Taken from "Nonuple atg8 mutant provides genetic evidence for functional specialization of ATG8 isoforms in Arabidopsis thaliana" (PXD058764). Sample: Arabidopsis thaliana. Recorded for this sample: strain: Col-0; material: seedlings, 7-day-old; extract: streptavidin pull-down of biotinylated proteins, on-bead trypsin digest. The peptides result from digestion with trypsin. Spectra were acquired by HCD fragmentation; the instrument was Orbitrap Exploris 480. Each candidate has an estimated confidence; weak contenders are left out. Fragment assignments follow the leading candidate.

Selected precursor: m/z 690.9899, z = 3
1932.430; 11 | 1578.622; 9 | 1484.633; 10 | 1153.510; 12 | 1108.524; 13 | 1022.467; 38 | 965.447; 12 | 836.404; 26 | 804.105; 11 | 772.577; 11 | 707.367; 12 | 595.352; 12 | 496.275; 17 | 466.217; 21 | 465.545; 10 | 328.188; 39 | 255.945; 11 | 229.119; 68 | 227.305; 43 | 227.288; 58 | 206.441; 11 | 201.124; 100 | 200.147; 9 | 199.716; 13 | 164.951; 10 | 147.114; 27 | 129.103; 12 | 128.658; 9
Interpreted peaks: y1 +K at 147.114, y4 +C[Methylthio]AV at 466.217, y6 +QI at 707.367, y7 +E at 836.404, y8 +E at 965.447, y9 +G at 1022.467, y10 +M at 1153.510, b2 +DI at 229.119, b3 +V at 328.188, y1-H2O at 129.103, b5-H2O at 496.275, b6-H2O at 595.352, a2 at 201.124
Possible identities: {"DIVVSVMSSMGEEQIC[Methylthio]AVK": "99%"}
Calculated monoisotopic mass: 2069.9506 Da
Mass error: -1.3 ppm
Explained intensity: 62%
Neutral mass: 2069.948 Da